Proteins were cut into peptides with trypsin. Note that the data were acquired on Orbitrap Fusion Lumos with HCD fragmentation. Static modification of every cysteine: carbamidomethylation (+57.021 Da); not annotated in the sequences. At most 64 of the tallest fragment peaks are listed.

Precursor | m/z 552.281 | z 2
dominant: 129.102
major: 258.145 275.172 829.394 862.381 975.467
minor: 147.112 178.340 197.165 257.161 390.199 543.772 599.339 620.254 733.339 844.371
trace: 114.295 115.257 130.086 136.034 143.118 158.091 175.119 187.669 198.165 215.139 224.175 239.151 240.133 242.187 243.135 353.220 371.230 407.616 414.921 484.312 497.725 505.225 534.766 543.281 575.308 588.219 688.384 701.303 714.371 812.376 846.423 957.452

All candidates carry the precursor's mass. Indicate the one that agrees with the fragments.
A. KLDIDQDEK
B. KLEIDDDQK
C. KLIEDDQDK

Answer: B, KLEIDDDQK. Matched b and y ions per candidate: 5 for A, 15 for B and 11 for C.

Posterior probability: 99%
Fragment ions:
  129.102 y1-H2O
  130.086 y1-NH3
  147.112 y1
  215.139 int LE-CO
  224.175 b2-H2O
  242.187 b2
  243.135 int LE
  257.161 y2-H2O
  258.145 y2-NH3
  275.172 y2
  353.220 b3-H2O
  371.230 b3
  390.199 y3
  484.312 b4
  505.225 y4
  543.281 parent-H2O 2+
  543.772 parent-NH3 2+
  599.339 b5
  620.254 y5
  714.371 b6
  733.339 y6
  812.376 b7-NH3
  829.394 b7
  844.371 y7-H2O
  862.381 y7
  957.452 b8
  975.467 y8